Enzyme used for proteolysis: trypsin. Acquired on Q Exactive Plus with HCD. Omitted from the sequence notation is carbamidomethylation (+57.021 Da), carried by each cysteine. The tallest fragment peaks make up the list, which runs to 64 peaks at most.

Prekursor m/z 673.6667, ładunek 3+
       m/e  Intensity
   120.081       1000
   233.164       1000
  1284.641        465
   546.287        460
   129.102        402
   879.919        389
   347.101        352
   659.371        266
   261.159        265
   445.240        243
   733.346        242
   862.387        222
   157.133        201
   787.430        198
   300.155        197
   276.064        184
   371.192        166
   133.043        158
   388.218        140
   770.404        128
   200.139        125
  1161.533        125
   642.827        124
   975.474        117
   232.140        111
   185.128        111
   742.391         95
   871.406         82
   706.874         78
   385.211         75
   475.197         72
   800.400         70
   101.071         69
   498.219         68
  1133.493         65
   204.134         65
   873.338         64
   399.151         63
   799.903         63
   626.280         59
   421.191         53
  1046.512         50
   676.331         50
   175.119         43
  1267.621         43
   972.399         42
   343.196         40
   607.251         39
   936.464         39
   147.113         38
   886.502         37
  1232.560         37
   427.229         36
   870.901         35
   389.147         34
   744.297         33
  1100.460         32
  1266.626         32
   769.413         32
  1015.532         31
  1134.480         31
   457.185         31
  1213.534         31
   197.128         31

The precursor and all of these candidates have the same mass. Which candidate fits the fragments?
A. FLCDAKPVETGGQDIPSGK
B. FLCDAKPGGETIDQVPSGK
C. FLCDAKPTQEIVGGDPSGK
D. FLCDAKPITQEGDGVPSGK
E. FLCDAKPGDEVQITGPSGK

Answer: E
The b and y ion matches total 13 for A, 13 for B, 13 for C, 13 for D and 21 for E.

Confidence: 99%
Peak identities:
| m/z | ion |
|---|---|
| 147.113 | y1 +K |
| 204.134 | y2 +G |
| 388.218 | y4 +PS |
| 445.240 | y5 +G |
| 546.287 | y6 +T |
| 659.371 | y7 +I |
| 787.430 | y8 +Q |
| 886.502 | y9 +V |
| 1015.532 | y10 +E |
| 1284.641 | y13 +PGD |
| 642.827 | y13^2 |
| 706.874 | y14^2 +K |
| 742.391 | y15^2 +A |
| 799.903 | y16^2 +D |
| 879.919 | y17^2 +C |
| 936.464 | y18^2 +L |
| 261.159 | b2 +FL |
| 421.191 | b3 +C |
| 607.251 | b5 +DA |
| 1133.493 | b10 |
| 1232.560 | b11 +V |
| 129.102 | y1-18 |
| 371.192 | y4-17 |
| 427.229 | y5-18 |
| 769.413 | y8-18 |
| 770.404 | y8-17 |
| 385.211 | y8-18^2 |
| 1266.626 | y13-18 |
| 1267.621 | y13-17 |
| 871.406 | b8-18 |
| 233.164 | a2 |
| 200.139 | internal AK |
| 276.064 | internal CD |
| 343.196 | internal QIT |
| 347.101 | internal CDA |
| 389.147 | internal LCD |
| 399.151 | internal PGDE |
| 475.197 | internal CDAK |
| 498.219 | internal PGDEV |
| 626.280 | internal PGDEVQ |
| 101.071 | Q immonium |
| 120.081 | F immonium |
| 133.043 | C(cam) immonium |
| 800.400 | y16^2 isotope |